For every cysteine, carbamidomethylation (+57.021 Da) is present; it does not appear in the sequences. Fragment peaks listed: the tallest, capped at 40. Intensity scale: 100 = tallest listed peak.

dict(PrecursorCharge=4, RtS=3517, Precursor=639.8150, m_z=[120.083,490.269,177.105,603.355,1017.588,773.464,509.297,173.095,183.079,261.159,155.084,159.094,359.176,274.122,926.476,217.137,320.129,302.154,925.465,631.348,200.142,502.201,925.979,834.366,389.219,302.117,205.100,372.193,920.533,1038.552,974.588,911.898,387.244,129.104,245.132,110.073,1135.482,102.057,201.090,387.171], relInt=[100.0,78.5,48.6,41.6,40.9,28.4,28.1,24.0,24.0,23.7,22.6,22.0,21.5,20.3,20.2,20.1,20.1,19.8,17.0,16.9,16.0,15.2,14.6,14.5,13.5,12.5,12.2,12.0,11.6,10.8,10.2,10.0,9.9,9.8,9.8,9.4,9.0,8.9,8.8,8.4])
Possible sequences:
1) EAGFDWAEDMHHIPFGLITQGGK: 90%
Modifications: none
Formula: C116H166N30O34S
Precursor mass error: +15.8 ppm
Bond coverage: 9 of 22
Organism: Carnobacterium divergens
Ions assigned: 102.057 [a1], 110.073 [imm H], 120.083 [imm F], 129.104 [y1-H2O], 159.094 [imm W], 173.095 [a2], 177.105 [internal GF-CO], 183.079 [b2-H2O], 201.090 [b2], 205.100 [internal GF], 217.137 [internal PF-CO], 245.132 [internal PF], 261.159 [y3], 274.122 [internal DW-CO], 302.117 [internal DW], 302.154 [internal PFG], 320.129 [internal GFD], 372.193 [y4-NH3], 387.171 [b4-H2O], 389.219 [y4], 490.269 [y5], 502.201 [b5-H2O], 509.297 [y10^2], 603.355 [y6], 773.464 [y8], 911.898 [b16-H2O^2], 920.533 [y9], 925.979 [y17^2], 926.476 [y17^2+i], 1017.588 [y10]

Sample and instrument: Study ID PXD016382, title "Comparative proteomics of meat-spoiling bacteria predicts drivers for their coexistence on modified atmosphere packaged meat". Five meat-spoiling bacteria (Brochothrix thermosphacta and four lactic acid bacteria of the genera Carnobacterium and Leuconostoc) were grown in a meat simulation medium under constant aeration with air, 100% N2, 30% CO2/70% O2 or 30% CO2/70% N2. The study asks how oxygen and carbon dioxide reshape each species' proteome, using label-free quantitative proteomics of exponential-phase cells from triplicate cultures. The proteins had been digested by trypsin. Acquisition details: instrument Q Exactive HF-X, fragmentation HCD.